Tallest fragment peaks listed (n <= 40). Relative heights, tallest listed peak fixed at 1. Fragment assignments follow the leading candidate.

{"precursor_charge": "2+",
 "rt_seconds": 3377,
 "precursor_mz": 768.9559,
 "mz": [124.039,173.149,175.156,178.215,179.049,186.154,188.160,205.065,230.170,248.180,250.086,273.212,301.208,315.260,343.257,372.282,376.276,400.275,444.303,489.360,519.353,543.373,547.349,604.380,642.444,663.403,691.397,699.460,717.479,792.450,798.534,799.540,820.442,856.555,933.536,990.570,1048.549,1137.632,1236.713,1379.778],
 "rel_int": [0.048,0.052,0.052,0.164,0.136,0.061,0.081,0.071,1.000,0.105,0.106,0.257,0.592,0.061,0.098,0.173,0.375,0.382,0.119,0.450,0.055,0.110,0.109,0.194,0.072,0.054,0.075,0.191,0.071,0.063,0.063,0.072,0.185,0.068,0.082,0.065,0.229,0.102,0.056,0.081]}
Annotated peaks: 376.28 y1 +K(tmt); 489.36 y2 +I; 604.38 y3 +D; 717.48 y4 +L; 1236.71 y9; 301.21 b1 +(tmt)-A; 820.44 b6; 933.54 b7 +L; 1048.55 b8 +D; 699.46 y4-18; 273.21 a1; 792.45 a6; 230.17 tag ion
Match: (tmt)-AGLDSFLDIK(tmt)
Probability: 0.99
Modifications: a TMT 6/10/11-plex tag on the N-terminus and a TMT 6/10/11-plex tag on K10 | Formula: C65[13C]8H119N13[15N]2O20 | Precursor error: +0.5 ppm | Intensity explained: 59% | Cleavages seen: 5 of 9 | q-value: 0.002 | From protein: Coiled-coil domain-containing protein 73 (Ccdc73, Q8CDM4) | Protein positions: 627-636 | Species: Mus musculus | Measured neutral mass: 1535.897 Da

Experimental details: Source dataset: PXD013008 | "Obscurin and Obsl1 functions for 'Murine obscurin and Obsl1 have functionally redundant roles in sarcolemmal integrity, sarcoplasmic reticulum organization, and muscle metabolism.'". The biological source of the sample is Mus musculus. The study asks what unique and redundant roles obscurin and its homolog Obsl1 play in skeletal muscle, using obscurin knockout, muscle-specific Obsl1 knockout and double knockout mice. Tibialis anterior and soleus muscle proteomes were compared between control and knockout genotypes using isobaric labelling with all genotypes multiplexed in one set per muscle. Digested with trypsin. Mass spectrometer LTQ Orbitrap Elite, fragmentation HCD.